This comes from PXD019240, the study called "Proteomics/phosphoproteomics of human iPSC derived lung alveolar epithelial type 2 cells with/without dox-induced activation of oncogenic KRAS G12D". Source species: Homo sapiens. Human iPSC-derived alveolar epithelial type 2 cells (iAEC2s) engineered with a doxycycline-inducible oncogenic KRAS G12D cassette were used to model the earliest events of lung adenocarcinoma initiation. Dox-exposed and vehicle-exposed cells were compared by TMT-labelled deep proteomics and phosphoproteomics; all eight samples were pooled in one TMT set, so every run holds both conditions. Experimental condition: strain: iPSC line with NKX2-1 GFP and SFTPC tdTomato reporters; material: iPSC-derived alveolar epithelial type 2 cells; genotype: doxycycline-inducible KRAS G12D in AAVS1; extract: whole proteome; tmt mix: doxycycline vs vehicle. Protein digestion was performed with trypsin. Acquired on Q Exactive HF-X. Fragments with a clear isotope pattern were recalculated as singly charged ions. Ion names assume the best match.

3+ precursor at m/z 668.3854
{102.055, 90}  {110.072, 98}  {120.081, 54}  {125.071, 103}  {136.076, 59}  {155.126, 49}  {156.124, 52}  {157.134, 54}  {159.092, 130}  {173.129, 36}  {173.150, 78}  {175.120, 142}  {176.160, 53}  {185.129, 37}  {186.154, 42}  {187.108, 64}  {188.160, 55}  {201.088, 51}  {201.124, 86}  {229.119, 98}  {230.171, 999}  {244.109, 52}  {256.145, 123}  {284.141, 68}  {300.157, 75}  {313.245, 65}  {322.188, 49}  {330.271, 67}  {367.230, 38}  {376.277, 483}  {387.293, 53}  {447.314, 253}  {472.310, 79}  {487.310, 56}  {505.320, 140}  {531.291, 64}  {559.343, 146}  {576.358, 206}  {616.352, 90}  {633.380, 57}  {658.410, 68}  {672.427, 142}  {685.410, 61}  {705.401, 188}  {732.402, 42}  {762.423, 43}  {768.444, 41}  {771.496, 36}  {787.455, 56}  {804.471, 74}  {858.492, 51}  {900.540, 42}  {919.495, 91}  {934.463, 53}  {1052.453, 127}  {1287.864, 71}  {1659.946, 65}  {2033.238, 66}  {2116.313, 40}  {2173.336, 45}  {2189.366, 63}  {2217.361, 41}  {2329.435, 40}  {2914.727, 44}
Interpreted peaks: 376.277 -> y1 | 447.314 -> y2 | 576.358 -> y3 | 705.401 -> y4 | 804.471 -> y5 | 919.495 -> y6 | 201.124 -> b2 | 672.427 -> b4 | 771.496 -> b5 | 900.540 -> b6 | 173.129 -> a2 | 300.157 -> internal-VEA | 559.343 -> internal-SNK[TMT6plex] | 658.410 -> internal-SNK[TMT6plex]V | 102.055 -> E immonium | 230.171 -> cleaved tag
Assignment: LSNK[TMT6plex]VEAIDVEEAK[TMT6plex] - very strong
PTMs: a TMT 6/10/11-plex tag on K4 and a TMT 6/10/11-plex tag on K14 | Theoretical neutral mass: 2002.1352 Da | Mass error: -0.4 ppm | Cleavages seen: 10 of 13 | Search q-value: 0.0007 | Protein match: DNA replication licensing factor MCM4 (MCM4, P33991) | Protein positions: 749-762 | Taxon: Homo sapiens | Observed mass: 2002.134 Da | Order not shown by the fragments: L1-S2, N3-K4, A7-I8